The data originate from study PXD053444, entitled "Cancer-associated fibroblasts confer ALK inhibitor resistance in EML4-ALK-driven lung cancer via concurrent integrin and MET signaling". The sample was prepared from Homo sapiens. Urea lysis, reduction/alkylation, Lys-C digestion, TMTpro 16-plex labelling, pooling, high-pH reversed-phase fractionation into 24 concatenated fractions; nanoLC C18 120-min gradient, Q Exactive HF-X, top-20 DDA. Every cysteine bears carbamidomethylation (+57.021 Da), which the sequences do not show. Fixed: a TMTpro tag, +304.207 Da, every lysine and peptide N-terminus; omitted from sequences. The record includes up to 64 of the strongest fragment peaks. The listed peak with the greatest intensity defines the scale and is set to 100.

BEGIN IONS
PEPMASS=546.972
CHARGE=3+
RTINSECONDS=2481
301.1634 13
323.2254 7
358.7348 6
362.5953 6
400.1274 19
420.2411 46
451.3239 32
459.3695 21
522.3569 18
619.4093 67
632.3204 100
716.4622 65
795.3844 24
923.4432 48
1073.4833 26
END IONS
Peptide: DPDYQPPAK
Confidence: almost certain
Modified residues: only the fixed ones
Chemical formula: C62[13C]14H117N13[15N]4O22
Calculated monoisotopic mass: 1637.8910 Da
Intensity explained: 82%
Cleavages seen: 7 of 8
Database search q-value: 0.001
Protein: Transcriptional repressor CTCF (CTCF, P49711)
Position in protein: 194-202
Species: Homo sapiens
Order not fixed by the main ion series: P2-D3
Ion assignments: b3 = 632.3204 | y3 = 619.4093 | y4 = 716.4622 | b5 = 923.4432 | b1 = 420.2411 | y1 = 451.3239 | b4 = 795.3844 | y2 = 522.3569 | y4²⁺ = 358.7348